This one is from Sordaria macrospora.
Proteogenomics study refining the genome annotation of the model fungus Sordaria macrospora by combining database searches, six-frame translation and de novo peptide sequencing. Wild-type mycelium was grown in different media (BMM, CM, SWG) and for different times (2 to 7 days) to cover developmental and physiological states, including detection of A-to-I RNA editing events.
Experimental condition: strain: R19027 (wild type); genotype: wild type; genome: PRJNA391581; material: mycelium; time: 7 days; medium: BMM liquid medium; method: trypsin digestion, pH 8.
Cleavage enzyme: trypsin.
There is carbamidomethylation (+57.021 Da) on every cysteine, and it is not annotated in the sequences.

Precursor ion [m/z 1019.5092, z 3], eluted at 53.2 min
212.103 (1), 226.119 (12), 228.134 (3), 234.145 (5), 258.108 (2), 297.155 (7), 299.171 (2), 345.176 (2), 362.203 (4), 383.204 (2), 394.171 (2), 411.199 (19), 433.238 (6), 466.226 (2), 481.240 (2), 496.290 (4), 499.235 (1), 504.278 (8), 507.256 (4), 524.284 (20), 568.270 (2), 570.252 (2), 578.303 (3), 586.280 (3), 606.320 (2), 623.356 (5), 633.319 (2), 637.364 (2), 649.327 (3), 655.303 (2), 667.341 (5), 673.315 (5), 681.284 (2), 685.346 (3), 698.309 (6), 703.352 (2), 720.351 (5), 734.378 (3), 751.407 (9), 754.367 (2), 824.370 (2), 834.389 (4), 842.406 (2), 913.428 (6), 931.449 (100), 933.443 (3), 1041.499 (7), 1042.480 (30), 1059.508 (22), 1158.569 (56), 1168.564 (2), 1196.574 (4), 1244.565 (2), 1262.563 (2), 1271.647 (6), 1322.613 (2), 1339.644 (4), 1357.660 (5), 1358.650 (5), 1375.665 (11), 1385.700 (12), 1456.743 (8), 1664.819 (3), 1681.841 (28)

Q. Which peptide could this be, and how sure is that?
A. GLSTSASVSNTEQLPQANIVQPNSEAAQSK [99%]

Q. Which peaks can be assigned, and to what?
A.
internal PN	212.103
internal PQ	226.119
internal NI	228.134
y2	234.145
internal EQ	258.108
internal PQA	297.155
internal ANI	299.171
y3-NH3	345.176
y3	362.203
internal PQAN	411.199
y4	433.238
y9^2+	466.226
y5	504.278
internal PQANI	524.284
internal PNSEAA	570.252
b7-H2O	586.280
y6	633.319
b8-H2O	685.346
b8	703.352
y7	720.351
y8	834.389
y9-H2O	913.428
y9	931.449
y10-H2O	1041.499
y10-NH3	1042.480
y10	1059.508
y11	1158.569
y22-H2O^2+	1168.564
b13-H2O	1244.565
b13	1262.563
y12	1271.647
b14-H2O	1357.660
b14-NH3	1358.650
b14	1375.665
y13	1385.700
y14	1456.743
y16-NH3	1664.819
y16	1681.841